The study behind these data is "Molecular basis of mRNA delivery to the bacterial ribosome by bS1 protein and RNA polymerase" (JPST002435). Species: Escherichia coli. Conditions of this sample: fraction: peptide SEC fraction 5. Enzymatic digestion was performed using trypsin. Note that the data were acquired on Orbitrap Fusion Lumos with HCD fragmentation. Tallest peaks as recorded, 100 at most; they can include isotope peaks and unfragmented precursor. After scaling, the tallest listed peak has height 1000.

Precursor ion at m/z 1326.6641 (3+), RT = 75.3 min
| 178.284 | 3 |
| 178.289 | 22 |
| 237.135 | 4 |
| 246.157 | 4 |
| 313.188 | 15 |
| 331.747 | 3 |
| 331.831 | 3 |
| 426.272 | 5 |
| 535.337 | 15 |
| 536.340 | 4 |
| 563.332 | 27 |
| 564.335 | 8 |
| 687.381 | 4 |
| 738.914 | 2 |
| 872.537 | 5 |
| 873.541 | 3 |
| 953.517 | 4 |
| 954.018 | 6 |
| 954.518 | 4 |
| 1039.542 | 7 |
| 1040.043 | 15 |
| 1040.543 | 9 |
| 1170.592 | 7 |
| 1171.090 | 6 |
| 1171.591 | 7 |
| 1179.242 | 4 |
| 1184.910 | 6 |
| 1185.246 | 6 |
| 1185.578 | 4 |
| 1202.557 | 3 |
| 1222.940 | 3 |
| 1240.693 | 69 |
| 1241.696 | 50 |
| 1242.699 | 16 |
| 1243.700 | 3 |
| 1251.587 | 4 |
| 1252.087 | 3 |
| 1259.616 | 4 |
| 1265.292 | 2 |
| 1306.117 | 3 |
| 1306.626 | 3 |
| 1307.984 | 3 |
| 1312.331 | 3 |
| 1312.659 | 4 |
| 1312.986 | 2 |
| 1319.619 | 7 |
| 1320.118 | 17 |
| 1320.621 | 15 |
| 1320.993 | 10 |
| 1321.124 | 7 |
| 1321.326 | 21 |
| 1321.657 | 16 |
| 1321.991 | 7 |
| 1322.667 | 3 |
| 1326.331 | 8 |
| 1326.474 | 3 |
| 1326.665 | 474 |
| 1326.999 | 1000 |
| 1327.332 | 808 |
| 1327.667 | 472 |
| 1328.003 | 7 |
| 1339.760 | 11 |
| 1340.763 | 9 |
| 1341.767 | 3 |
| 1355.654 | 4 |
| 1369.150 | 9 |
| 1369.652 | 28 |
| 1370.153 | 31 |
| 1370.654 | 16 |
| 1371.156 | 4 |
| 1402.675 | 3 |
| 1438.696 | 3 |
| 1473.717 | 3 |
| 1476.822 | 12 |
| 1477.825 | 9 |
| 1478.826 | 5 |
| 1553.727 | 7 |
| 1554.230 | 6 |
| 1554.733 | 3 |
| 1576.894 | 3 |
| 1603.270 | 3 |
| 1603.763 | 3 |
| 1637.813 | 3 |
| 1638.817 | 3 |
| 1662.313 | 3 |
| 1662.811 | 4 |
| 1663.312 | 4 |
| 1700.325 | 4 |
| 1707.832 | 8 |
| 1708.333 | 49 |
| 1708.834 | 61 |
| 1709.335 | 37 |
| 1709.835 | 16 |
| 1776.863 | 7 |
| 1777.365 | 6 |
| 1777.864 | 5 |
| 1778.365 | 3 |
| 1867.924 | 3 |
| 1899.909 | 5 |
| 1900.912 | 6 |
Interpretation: AIQLHPLVC(cam)AAYNADFDGDQ(deam)MAVHVPLTLEAQLEAR
Conf.: 0.60
Also possible: AIQLHPLVC(cam)AAYN(deam)ADFDGDQMAVHVPLTLEAQLEAR, 0.15; another sequence or form, 0.25
The peaks do not settle the modification site.
Precursor neutral mass: 3976.970 Da
Assignments for the leading candidate:
1326.999,p^3 13C
1327.332,p^3 13C2
1326.665,p^3
1327.667,p^3 13C3
1240.693,y11
1708.834,y31^2 13C
1241.696,y11 13C
1708.333,y31^2
1709.335,y31^2 13C2
1370.153,b25^2 13C
1369.652,b25^2
563.332,b5
1321.326,p-NH3^3 13C
1320.118,b24^2
1242.699,y11 13C2
1321.657,p-NH3^3 13C2
1370.654,b25^2 13C2
1709.835,y31^2 13C3
1320.621,b24^2 13C
1040.043,y19^2
313.188,b3
535.337,a5
1476.822,y13
1339.760,y12
1320.993,p-NH3^3
1477.825,y13 13C
1340.763,y12 13C
1040.543,y19^2 13C
564.335,b5 13C
1321.124,b24^2 13C2
1776.863,y32^2
1321.991,p-NH3^3 13C3
1553.727,y28^2
1777.365,y32^2 13C
954.018,y17^2
1554.230,y28^2 13C
1900.912,b17 13C
1777.864,y32^2 13C2
1478.826,y13 13C2
426.272,b4
872.537,b8
1899.909,b17
246.157,y2
687.381,y6
1371.156,b25^2 13C3
536.340,a5 13C
237.135,VH internal
954.518,y17^2 13C
1251.587,b23^2
1243.700,y11 13C3
873.541,b8 13C
1778.365,y32^2 13C3
1252.087,b23^2 13C
1638.817,b15 13C
1603.270,y29^2
1341.767,y12 13C2
1473.717,y27^2
1603.763,y29^2 13C
1637.813,b15
1402.675,y25^2
1554.733,y28^2 13C2
738.914,y13^2
1265.292,y34^3